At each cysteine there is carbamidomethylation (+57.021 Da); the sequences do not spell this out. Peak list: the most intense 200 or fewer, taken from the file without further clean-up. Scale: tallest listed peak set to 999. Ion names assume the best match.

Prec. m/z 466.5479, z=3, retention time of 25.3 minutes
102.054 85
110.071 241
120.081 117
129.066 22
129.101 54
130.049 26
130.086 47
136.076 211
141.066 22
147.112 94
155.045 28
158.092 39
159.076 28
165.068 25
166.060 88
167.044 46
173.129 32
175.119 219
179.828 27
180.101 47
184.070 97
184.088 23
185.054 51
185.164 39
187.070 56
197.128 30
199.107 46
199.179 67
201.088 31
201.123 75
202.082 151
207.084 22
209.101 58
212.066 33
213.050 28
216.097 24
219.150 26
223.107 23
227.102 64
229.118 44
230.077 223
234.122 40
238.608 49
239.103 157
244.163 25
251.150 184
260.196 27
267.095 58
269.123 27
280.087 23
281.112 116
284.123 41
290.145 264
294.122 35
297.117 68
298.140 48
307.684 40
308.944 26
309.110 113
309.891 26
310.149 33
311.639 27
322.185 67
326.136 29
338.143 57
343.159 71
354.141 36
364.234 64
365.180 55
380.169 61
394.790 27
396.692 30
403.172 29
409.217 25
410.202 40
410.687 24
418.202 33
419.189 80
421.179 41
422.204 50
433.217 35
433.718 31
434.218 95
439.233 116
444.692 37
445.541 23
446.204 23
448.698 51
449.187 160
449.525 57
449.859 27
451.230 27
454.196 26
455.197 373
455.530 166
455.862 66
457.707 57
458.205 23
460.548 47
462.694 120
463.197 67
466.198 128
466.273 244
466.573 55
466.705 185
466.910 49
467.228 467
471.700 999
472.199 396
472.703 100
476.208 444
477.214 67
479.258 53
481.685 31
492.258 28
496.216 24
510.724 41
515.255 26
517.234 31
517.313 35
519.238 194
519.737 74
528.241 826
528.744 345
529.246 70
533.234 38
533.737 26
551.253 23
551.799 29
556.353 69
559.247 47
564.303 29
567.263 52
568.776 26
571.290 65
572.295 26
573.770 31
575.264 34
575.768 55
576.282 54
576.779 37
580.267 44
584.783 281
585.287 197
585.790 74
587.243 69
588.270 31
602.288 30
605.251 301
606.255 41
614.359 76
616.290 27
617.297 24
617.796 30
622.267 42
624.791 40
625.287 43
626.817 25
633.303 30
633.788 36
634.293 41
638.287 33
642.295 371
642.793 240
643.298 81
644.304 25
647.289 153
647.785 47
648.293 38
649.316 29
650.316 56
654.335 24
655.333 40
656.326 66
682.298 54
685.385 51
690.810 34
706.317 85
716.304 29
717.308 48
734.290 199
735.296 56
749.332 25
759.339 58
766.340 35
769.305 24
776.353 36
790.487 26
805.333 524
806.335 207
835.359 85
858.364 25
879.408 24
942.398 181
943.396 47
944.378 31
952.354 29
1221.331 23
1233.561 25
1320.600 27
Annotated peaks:
  175.119 y1 +R
  290.145 y2 +D
  419.189 y3 +E
  476.208 y4 +G
  238.608 y4++
  605.251 y5 +E
  734.290 y6 +E
  805.333 y7 +A
  403.172 y7++
  942.398 y8 +H
  471.700 y8++
  528.241 y9++ +I
  584.783 y10++ +L
  642.295 y11++ +D
  230.077 b2 +ND
  343.159 b3 +L
  158.092 y1-NH3
  587.243 y5-H2O
  294.122 y5-H2O++
  462.694 y8-H2O++
  519.238 y9-H2O++
  633.788 y11-NH3++
  212.066 b2-H2O
  213.050 b2-NH3
  326.136 b3-NH3
  576.282 b5-NH3
  776.353 b7-NH3
  202.082 a2
  460.548 p-H2O+++
  159.076 int. EG-CO
  187.070 int. EG
  201.088 int. AE
  201.123 int. DL-CO
  209.101 int. HA
  229.118 int. DL
  251.150 int. IH
  322.185 int. IHA
  338.143 int. HAE
  364.234 int. LIH
  451.230 int. IHAE
  479.258 int. DLIH
  102.054 immonium E
  110.071 immonium H
  463.197 y8-H2O++ iso1
  472.199 y8++ iso1
  472.703 y8++ iso2
  477.214 y4 iso1
  519.737 y9-H2O++ iso1
  528.744 y9++ iso1
  529.246 y9++ iso2
  585.287 y10++ iso1
  585.790 y10++ iso2
  606.255 y5 iso1
  634.293 y11-NH3++ iso1
  642.793 y11++ iso1
  643.298 y11++ iso2
  735.296 y6 iso1
  806.335 y7 iso1
  943.396 y8 iso1
Peptide candidates:
#1 NDLIHAEEGEDR (prob. 99%)
Modified residues: none | Elemental formula: C56H88N18O24 | Mass error: -0.0 ppm | Matched intensity: 54% | Measured neutral mass: 1396.622 Da | Stretches of unproven order: none

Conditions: Fragmentation | HCD. Origin: chemical peptide synthesis.